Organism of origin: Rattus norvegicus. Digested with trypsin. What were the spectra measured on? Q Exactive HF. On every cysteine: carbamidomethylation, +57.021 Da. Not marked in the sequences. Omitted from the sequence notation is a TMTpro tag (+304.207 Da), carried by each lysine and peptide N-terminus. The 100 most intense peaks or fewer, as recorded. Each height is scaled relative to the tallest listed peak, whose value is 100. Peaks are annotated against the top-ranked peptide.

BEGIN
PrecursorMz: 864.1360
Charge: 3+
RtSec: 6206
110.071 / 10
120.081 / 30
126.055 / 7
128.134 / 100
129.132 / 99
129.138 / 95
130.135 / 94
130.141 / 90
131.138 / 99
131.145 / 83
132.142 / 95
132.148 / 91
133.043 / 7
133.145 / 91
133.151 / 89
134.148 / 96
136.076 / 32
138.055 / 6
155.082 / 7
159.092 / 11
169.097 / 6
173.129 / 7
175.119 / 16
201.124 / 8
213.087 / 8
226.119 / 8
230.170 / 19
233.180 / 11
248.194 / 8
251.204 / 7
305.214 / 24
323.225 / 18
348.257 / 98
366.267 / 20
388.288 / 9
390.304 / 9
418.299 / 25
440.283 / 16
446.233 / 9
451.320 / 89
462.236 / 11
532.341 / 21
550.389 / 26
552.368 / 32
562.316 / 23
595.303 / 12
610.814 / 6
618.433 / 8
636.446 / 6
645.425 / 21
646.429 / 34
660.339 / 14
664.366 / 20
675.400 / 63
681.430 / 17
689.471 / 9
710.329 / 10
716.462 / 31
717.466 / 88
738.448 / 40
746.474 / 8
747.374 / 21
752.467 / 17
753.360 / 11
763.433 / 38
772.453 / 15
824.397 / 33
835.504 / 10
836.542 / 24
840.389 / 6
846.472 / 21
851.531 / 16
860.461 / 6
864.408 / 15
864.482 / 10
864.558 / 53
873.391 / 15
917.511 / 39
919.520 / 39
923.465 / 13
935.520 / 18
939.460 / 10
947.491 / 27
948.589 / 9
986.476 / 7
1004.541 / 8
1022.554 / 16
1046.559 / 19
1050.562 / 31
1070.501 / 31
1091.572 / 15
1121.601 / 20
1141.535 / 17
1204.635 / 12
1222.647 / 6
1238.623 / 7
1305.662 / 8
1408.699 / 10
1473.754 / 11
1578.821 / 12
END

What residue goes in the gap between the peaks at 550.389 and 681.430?
The observed gap, 131.041, agrees with the residue mass of methionine (M), 131.040.

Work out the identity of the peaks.
* 128.134 = tag reporter
* 131.138 = tag reporter
* 129.132 = tag reporter
* 134.148 = tag reporter
* 129.138 = tag reporter
* 132.142 = tag reporter
* 130.135 = tag reporter
* 133.145 = tag reporter
* 132.148 = tag reporter
* 130.141 = tag reporter
* 133.151 = tag reporter
* 451.320 = y1
* 131.145 = tag reporter
* 675.400 = b3
* 919.520 = b5
* 1050.562 = b6
* 120.081 = imm. F
* 550.389 = y2
* 305.214 = tag ion
* 562.316 = b2
* 1121.601 = b7
* 752.467 = y4
* 681.430 = y3
* 772.453 = b4
* 1578.821 = b11
* 1204.635 = b8-H2O
* 835.504 = y5-CH4SO
* 948.589 = y6-CH4SO
* 1222.647 = b8

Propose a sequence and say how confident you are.
* QELPFMATENIIM(ox)AMVK | firm, 99%
Probably co-isolated: M(ox)GMEAVMALLEATPDTPACVVSLSGNQSVR/4 at m/z 864.43, with y1 175.119, y6 660.339, y7 747.374, b5 840.389, y8 860.461, b6 939.460, y9 947.491, y10 1046.559, b7 1070.501, b8 1141.535, y12 1305.662, y14 1473.754